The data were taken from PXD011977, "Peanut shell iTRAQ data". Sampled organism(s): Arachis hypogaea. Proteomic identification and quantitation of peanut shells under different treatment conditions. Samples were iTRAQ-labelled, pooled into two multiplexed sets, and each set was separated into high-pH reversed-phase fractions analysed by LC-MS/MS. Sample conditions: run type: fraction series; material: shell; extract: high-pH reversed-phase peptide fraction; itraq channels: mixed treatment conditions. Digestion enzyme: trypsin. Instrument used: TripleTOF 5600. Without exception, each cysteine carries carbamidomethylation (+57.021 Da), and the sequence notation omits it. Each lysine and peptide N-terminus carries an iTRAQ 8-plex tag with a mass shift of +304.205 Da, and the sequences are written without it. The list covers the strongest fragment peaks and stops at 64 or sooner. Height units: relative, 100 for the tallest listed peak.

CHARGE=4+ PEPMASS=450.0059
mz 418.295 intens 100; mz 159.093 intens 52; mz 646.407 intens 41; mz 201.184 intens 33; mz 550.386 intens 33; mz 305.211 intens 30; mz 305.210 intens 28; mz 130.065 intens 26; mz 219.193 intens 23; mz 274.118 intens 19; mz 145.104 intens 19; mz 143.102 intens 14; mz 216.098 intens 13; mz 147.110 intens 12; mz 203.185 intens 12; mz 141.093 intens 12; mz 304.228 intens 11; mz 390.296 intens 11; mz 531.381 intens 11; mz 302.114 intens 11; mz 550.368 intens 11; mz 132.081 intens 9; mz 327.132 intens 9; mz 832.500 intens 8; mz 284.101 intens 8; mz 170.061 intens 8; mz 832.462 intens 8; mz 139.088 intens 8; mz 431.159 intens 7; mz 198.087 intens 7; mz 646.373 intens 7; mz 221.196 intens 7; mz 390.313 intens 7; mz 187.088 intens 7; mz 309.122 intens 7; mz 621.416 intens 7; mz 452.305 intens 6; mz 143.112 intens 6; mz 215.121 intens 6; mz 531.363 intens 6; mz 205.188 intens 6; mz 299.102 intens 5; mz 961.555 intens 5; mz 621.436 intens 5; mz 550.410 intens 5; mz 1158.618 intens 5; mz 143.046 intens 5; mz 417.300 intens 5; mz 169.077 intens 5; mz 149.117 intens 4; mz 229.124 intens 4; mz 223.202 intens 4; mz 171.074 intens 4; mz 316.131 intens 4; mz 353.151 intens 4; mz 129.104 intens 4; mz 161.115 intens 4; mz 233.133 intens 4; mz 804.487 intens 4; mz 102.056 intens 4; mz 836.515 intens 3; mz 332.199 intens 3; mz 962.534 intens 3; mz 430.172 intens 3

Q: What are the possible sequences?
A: IIDWENTAVK (0.99)

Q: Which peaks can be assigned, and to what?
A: 418.30 b1; 159.09 immonium W; 646.41 b3; 550.39 y2; 305.21 whole tag; 531.38 b2; 431.16 int. DWE; 1158.62 b7-H2O; 102.06 immonium E; 836.52 y5; 430.17 int. WEN

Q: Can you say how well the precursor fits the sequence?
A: The deviation from the calculated m/z of 450.0146 is -19.4 ppm.

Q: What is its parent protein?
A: aconitate hydratase (Ahy_A08g039624, A0A445BWT0), residues 160 to 169 (other genes whose proteins hold it: 1).

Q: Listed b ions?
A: b1, b2 and b3.

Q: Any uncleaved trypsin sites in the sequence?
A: None present.